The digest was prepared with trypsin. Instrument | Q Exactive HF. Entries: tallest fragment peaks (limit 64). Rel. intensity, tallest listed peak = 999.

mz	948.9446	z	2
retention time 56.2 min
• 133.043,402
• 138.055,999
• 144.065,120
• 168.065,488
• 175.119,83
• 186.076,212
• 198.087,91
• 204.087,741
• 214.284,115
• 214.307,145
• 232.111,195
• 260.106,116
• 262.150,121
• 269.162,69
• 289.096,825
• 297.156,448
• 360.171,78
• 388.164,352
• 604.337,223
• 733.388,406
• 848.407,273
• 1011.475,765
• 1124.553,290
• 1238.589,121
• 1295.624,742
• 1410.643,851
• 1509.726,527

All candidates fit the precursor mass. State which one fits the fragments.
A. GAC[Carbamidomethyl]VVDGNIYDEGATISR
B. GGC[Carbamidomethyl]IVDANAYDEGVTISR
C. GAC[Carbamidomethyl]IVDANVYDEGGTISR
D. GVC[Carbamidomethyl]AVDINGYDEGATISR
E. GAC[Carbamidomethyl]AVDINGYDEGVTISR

Chosen: A (GAC[Carbamidomethyl]VVDGNIYDEGATISR). b and y ions that find a matching peak: 13 for A, 6 for B, 3 for C, 10 for D and 3 for E.

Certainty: high, 99%
Identified fragments: {"immonium C(cam)": 133.043, "y1": 175.119, "internal C[Carbamidomethyl]V-CO": 232.111, "internal C[Carbamidomethyl]V": 260.106, "y2": 262.150, "b3": 289.096, "a4": 360.171, "b4": 388.164, "y6": 604.337, "y7": 733.388, "y8": 848.407, "y9": 1011.475, "y10": 1124.553, "y11": 1238.589, "y12": 1295.624, "y13": 1410.643, "y14": 1509.726}